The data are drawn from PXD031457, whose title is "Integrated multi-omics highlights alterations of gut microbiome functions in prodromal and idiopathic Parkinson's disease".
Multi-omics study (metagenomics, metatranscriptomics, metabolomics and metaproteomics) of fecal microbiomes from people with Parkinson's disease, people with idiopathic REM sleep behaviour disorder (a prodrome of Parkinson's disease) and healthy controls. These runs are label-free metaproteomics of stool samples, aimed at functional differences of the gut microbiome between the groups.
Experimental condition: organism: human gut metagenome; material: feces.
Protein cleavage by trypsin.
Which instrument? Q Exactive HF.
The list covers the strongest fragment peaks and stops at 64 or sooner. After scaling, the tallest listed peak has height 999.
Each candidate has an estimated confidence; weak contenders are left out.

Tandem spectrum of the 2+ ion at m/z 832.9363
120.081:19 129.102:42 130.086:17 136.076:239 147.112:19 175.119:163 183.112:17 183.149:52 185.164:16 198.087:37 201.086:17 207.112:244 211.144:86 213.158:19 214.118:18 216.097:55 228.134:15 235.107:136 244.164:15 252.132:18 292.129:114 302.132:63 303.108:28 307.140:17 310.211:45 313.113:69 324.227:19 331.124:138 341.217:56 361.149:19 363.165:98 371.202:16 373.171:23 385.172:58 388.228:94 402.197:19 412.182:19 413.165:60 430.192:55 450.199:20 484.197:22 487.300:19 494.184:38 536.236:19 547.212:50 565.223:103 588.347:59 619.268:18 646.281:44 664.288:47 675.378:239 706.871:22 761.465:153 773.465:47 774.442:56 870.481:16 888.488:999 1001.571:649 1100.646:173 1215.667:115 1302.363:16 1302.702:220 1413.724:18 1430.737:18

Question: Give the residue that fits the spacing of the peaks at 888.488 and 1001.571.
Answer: The spacing of 113.083 matches leucine or isoleucine (L/I), whose residue mass is 113.084.

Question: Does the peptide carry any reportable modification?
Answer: No, nothing to report.

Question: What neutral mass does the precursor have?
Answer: First m/z − 1.00728, then × 2: 1663.858 Da.

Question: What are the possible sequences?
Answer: AYQSDVLGGVSTVNVR
Match probability: 0.99

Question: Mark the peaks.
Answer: 136.076 imm(Y) | 175.119 y1 | 185.164 int(VL-CO) | 198.087 int(QS-H2O) | 207.112 a2 | 213.158 int(VL) | 214.118 int(VN) | 216.097 int(QS) | 228.134 int(LGG) | 235.107 b2 | 292.129 int(YQ) | 302.132 int(SDV) | 313.113 int(QSD-H2O) | 331.124 int(QSD) | 363.165 b3 | 371.202 y3-NH3 | 388.228 y3 | 402.197 int(STVN) | 430.192 int(QSDV) | 450.199 b4 | 487.300 y4 | 494.184 int(YQSD) | 547.212 b5-H2O | 565.223 b5 | 588.347 y5 | 646.281 b6-H2O | 664.288 b6 | 675.378 y6 | 706.871 y14-H2O++ | 774.442 y7 | 870.481 y9-H2O | 888.488 y9 | 1001.571 y10 | 1100.646 y11 | 1215.667 y12 | 1302.702 y13 | 1413.724 y14-NH3 | 1430.737 y14

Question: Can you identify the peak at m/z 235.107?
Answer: m/z 235.107 represents b2, namely the first 2 residues (AY), charge 1+.

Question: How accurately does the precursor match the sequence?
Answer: The deviation from the calculated m/z of 832.9338 is +3.1 ppm.